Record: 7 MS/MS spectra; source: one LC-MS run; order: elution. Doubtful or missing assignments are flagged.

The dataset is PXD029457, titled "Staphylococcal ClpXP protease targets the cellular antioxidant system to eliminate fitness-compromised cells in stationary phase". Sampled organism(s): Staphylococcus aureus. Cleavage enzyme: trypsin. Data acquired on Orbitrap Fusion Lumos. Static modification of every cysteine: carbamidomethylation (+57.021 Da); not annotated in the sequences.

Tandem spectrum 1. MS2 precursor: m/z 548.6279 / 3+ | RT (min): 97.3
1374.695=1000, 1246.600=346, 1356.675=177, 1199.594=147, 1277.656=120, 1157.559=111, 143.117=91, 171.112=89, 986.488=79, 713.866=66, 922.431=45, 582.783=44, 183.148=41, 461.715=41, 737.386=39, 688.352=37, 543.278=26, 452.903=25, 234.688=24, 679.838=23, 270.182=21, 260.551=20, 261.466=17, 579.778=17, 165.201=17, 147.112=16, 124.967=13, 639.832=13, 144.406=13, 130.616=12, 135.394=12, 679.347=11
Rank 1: GLVPIIEPEVNINAK, carrying a calcium ion in place of two protons (+37.947 Da) at an undetermined site
Assignment confidence: good, 90%
Interpreted peaks:
mz,ion
147.112,y1
922.431,y8
461.715,y8^2
582.783,y10^2
1374.695,y12
737.386,y13^2
171.112,b2
270.182,b3
986.488,b9
1199.594,b11
1356.675,y12-18
143.117,a2

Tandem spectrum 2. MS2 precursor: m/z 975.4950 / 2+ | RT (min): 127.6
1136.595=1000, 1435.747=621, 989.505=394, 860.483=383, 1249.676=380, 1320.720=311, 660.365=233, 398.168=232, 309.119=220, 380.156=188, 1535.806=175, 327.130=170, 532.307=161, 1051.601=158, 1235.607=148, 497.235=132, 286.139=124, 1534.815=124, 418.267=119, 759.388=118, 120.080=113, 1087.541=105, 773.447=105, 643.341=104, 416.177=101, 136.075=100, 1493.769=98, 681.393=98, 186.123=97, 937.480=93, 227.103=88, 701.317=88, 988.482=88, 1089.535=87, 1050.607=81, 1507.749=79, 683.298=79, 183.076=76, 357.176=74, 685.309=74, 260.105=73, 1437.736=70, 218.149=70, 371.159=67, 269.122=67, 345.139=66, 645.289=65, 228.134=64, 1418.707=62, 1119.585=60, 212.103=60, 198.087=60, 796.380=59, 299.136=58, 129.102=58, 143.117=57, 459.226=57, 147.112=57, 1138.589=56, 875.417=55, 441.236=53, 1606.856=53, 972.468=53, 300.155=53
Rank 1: no peptide assigned

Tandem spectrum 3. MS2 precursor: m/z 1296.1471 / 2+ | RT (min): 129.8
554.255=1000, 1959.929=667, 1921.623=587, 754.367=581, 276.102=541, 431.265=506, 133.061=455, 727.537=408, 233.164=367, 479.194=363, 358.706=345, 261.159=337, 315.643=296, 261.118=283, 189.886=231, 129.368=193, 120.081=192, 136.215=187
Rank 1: FLIGIGQTEMAVSPVNQDIVSMGAN
Assignment confidence: tentative, 60%
Interpreted peaks:
mz,ion
133.061,y1
261.118,y3
479.194,y5
261.159,b2
431.265,b4
233.164,a2
276.102,internal-SMG
554.255,internal-PVNQD
120.081,Imm-F

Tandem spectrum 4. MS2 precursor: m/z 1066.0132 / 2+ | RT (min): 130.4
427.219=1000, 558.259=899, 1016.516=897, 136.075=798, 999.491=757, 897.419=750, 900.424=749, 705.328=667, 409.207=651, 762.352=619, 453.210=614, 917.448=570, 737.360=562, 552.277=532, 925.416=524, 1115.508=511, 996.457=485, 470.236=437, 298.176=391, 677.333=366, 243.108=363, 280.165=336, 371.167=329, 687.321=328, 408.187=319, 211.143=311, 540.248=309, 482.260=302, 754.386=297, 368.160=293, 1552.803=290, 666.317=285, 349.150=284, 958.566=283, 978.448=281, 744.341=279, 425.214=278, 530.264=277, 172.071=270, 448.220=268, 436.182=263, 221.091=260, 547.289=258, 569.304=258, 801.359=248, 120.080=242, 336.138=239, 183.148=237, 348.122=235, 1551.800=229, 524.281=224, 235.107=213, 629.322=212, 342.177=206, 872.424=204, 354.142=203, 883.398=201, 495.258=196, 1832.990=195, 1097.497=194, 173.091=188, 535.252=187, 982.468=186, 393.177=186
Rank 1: GNAQVVNAYVPLSEMFGYAT
Assignment confidence: good, 90%
Formula: C96H143N23O30S
Error: +1.2 ppm
Cleavage: one end was not made by the enzyme
Interpreted peaks:
mz,ion
558.259,y5
1115.508,y10
172.071,b2
243.108,b3
371.167,b4
470.236,b5
569.304,b6
754.386,b8
917.448,b9
1016.516,b10
173.091,y2-18
393.177,y4-18
540.248,y5-18
1097.497,y10-18
354.142,b4-17
453.210,b5-17
552.277,b6-17
666.317,b7-17
737.360,b8-17
900.424,b9-17
999.491,b10-17
183.148,internal-PL-28
211.143,internal-PL
221.091,internal-GY
235.107,internal-AY
280.165,internal-PLS-18
298.176,internal-PLS
336.138,internal-MFG
348.122,internal-SEM
349.150,internal-NAY
368.160,internal-FGY
427.219,internal-PLSE
448.220,internal-VNAY
705.328,internal-PLSEMF
120.080,Imm-F
136.075,Imm-Y

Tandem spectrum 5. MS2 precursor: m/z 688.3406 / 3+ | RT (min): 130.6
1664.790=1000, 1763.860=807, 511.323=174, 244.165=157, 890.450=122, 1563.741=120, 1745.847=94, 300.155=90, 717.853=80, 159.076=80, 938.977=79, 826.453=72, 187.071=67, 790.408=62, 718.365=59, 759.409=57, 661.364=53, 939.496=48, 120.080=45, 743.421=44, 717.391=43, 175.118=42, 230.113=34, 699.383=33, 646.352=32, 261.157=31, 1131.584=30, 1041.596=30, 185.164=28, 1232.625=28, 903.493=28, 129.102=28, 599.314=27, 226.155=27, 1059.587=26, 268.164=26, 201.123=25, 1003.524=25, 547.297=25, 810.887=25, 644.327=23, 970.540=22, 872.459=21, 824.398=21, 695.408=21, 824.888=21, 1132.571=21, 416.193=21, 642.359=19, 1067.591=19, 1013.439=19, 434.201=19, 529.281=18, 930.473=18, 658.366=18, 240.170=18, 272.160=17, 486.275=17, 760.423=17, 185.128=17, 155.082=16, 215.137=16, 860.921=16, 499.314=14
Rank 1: unidentified

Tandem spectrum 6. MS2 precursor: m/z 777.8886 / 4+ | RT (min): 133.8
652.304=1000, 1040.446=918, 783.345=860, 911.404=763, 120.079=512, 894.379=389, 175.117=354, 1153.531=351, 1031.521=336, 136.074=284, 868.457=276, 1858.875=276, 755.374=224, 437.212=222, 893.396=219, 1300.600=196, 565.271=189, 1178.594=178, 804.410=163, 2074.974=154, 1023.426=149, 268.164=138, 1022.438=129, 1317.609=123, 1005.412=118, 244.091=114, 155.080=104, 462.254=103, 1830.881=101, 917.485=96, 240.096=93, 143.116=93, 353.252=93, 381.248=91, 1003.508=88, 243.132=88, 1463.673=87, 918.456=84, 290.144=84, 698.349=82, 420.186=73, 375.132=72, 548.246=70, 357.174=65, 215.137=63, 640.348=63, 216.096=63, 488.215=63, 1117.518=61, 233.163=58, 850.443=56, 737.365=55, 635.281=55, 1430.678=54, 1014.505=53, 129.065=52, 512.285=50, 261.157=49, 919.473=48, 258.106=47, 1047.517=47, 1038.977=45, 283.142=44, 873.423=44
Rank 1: AVENVNEIIAPEIIEGEFSVLDQVSIDK with a calcium ion in place of two protons (+37.947 Da) (unlocalised)
Assignment confidence: tentative, 40%
Interpreted peaks:
mz,ion
462.254,y4
804.410,y7
917.485,y8
1317.609,b12
1430.678,b13
1858.875,b17
2074.974,b19-18
143.116,a2
1830.881,a17
120.079,Imm-F

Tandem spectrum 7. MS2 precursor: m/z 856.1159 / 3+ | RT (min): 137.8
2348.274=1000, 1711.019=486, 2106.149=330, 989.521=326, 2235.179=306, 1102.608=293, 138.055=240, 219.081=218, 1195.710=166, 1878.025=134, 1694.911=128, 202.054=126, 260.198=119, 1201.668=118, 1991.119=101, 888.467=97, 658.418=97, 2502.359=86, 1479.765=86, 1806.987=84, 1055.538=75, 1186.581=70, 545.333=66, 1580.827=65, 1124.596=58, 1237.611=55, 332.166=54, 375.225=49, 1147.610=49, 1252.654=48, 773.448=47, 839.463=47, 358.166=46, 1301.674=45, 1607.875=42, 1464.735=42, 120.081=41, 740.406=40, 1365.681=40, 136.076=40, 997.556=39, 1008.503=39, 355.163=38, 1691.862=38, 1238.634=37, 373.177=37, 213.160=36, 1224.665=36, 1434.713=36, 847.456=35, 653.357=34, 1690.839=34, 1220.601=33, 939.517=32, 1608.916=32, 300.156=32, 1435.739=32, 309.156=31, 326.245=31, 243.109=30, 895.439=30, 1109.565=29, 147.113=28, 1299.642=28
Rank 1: no reliable match